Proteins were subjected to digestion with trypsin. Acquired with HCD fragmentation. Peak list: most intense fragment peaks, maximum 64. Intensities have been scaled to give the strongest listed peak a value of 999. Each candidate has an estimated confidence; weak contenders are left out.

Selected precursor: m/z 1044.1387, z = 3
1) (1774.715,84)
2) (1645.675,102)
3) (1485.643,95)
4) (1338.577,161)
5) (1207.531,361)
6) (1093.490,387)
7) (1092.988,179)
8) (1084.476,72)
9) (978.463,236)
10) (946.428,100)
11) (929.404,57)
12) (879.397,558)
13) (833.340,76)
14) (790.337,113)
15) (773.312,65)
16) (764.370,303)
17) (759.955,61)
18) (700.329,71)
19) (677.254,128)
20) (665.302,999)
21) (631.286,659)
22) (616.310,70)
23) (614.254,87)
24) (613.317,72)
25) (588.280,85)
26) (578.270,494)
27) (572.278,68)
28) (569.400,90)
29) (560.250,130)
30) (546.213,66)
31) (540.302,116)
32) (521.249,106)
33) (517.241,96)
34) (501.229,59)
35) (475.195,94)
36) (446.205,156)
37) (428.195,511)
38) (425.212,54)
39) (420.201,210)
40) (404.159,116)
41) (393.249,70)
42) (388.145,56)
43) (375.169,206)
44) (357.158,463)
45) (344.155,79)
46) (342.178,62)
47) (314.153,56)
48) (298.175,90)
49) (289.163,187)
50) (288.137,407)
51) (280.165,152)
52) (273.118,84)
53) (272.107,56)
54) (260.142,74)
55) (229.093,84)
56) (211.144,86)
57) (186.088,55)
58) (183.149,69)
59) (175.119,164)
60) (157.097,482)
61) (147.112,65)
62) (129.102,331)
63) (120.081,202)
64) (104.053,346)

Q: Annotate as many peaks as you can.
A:
- 665.30: y6
- 631.29: b6
- 879.40: y8
- 428.20: b4-H2O
- 578.27: y5
- 157.10: b1
- 357.16: b3-H2O
- 288.14: b2
- 1093.49: y10
- 1207.53: y11
- 104.05: immonium M
- 129.10: a1
- 764.37: y7
- 978.46: y9
- 420.20: y3
- 375.17: b3
- 120.08: immonium F
- 289.16: y2
- 1092.99: y19²⁺
- 175.12: y1
- 1338.58: y12
- 446.21: b4
- 280.17: internal PLS-H2O
- 560.25: b5
- 540.30: internal PLSIE
- 404.16: internal MSAN
- 521.25: y4
- 1645.68: y14
- 946.43: b9
- 1485.64: y13
- 298.18: internal PLS
- 614.25: b6-NH3
- 211.14: internal LP
- 1774.72: y15
- 273.12: internal SAN
- 344.16: internal SANA
- 833.34: b8
- 260.14: a2
- 1084.48: y19-NH3²⁺
- 700.33: internal PLSIEC(+57.02)
- 183.15: internal LP-CO
- 929.40: b9-NH3
- 388.15: internal NASD
- 186.09: internal AN

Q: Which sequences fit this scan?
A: (+43.01)-LMSANASDLPLSIEC(+57.02)FMNDVDVSGTMNR - 99%

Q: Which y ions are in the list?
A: y1, y2, y3, y4, y5, y6, y7, y8, y9, y10, y11, y12, y13, y14, y15 and y19.